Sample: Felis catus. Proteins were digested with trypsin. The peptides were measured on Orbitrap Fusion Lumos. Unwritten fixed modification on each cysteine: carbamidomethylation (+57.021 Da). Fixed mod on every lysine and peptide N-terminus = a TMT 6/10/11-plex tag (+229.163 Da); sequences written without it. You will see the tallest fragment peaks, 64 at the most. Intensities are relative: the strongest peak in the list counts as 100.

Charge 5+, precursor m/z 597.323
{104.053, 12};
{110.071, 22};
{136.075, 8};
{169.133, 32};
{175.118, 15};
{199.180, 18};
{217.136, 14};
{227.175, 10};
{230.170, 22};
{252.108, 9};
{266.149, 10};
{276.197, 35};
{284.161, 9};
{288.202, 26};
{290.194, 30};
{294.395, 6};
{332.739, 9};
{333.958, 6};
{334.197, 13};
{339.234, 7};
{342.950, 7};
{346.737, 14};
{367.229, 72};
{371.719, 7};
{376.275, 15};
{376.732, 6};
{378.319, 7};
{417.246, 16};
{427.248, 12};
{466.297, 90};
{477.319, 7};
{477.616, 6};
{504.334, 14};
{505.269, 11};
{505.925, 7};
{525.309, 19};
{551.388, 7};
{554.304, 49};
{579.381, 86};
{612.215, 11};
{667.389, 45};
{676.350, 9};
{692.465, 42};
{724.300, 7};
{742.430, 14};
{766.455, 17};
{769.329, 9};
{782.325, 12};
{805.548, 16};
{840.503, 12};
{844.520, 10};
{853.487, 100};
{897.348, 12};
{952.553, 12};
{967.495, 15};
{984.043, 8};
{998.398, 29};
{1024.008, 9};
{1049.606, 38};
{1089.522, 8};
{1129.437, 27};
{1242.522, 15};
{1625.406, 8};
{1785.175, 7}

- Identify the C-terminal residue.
  Arginine, written R.

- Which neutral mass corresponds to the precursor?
  2981.579 Da, found by subtracting 1.00728 from the m/z and multiplying the difference by 5.

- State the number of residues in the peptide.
  The peptide has 25 residues.

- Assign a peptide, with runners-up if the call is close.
  HVIILMTDGLHNMGGDPVSVIHEIR
Confidence: secure, 99%
Also possible: n/a

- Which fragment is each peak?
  [(853.49, "y7"), (466.30, "b2"), (579.38, "b3"), (367.23, "b1"), (554.30, "y4"), (667.39, "y5"), (692.47, "b4"), (1049.61, "y9"), (290.19, "b3^2"), (288.20, "y2"), (230.17, "tag ion"), (110.07, "Imm-H"), (525.31, "y9^2"), (199.18, "II-28 internal"), (766.46, "y6"), (417.25, "y3"), (805.55, "b5"), (967.50, "b16^2"), (175.12, "y1"), (346.74, "b4^2"), (334.20, "y5^2"), (952.55, "y8"), (427.25, "y7^2"), (104.05, "Imm-M"), (227.18, "II internal"), (266.15, "PVS-18 internal"), (1024.01, "y19^2"), (284.16, "PVS internal"), (252.11, "HN internal"), (1089.52, "y20^2"), (339.23, "a1"), (551.39, "a3")]

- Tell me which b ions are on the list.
  b1, b2, b3, b4, b5 and b16.